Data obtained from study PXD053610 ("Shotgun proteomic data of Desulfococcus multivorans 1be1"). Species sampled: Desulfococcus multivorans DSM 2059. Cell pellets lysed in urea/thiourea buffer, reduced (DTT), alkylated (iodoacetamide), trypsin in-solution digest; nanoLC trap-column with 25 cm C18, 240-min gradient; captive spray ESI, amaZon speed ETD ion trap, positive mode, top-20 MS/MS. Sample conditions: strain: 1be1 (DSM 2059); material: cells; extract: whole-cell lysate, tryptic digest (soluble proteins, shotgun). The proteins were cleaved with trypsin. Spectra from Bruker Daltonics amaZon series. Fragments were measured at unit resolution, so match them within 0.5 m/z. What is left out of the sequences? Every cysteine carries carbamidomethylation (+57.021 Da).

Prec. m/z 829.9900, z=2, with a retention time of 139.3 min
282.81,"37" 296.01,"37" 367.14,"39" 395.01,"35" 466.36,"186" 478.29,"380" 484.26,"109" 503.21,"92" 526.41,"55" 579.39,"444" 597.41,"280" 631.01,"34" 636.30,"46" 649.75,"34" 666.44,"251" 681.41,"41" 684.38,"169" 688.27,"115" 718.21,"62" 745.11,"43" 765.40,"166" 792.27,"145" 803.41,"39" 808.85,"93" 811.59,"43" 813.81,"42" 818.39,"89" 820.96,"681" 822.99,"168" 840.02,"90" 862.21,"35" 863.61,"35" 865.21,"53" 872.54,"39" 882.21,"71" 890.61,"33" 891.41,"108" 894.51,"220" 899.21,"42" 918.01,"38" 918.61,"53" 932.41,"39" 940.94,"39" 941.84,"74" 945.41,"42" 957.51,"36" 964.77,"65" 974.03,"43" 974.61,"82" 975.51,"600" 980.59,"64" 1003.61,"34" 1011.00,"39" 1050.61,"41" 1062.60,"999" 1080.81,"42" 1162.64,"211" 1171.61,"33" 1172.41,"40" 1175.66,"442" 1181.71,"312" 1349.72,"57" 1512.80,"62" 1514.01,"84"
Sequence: GLLTVISPIEGTPAYK
P(correct): 99%
Other possibilities: nothing close
Modifications: none; Formula: C77H127N17O23; Calculated monoisotopic mass: 1657.9291 Da; Mass error: +21.9 ppm; Cleavages seen: 10 of 15; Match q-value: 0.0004; Order not shown by the fragments: G1-L2, T4-V5, P8-I9, G11-T12, P13-A14
Annotated peaks: b4-H2O = 367.14, b5-H2O = 466.36, y4 = 478.29, b5 = 484.26, y5 or b6-H2O = 579.39, b6 = 597.41, y6 = 636.30, b7-H2O = 666.44, b7 = 684.38, y13++ = 688.27, y14++ = 745.11, y7 = 765.40, precursor-H2O++ = 820.96, b9 = 894.51, y9-H2O = 957.51, y9 = 975.51, y10 = 1062.60, y11 = 1175.66, b12 = 1181.71, b14 = 1349.72, b15 = 1512.80